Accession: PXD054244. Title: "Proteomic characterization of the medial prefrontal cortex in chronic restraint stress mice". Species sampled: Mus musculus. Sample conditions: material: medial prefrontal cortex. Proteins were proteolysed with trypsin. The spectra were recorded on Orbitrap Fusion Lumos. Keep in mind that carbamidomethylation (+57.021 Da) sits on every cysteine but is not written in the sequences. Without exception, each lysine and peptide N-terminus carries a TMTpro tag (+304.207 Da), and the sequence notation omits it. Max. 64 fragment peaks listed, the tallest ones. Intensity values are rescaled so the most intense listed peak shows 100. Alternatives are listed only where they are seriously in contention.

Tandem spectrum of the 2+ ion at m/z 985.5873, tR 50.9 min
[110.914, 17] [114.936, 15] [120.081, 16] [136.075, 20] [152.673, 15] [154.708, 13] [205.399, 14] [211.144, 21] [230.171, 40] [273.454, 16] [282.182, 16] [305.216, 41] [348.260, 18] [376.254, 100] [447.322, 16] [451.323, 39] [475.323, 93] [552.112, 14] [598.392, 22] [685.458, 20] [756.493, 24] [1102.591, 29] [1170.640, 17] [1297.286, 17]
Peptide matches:
- AVPLALPYQDFK - 0.99
Modified residues: only the fixed ones
Error: +3.4 ppm
Matched intensity: 66%
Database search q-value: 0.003
Protein: Tau-tubulin kinase 1 (Ttbk1, Q6PCN3)
Peak assignments:
[110.914, 17] [?] [114.936, 15] [?] [120.081, 16] [immonium F] [136.075, 20] [immonium Y] [152.673, 15] [?] [154.708, 13] [?] [205.399, 14] [?] [211.144, 21] [int PL] [230.171, 40] [?] [273.454, 16] [?] [282.182, 16] [int PLA] [305.216, 41] [tag ion] [348.260, 18] [a1] [376.254, 100] [b1] [447.322, 16] [?] [451.323, 39] [y1] [475.323, 93] [b2] [552.112, 14] [?] [598.392, 22] [y2] [685.458, 20] [b4] [756.493, 24] [b5] [1102.591, 29] [?] [1170.640, 17] [?] [1297.286, 17] [?]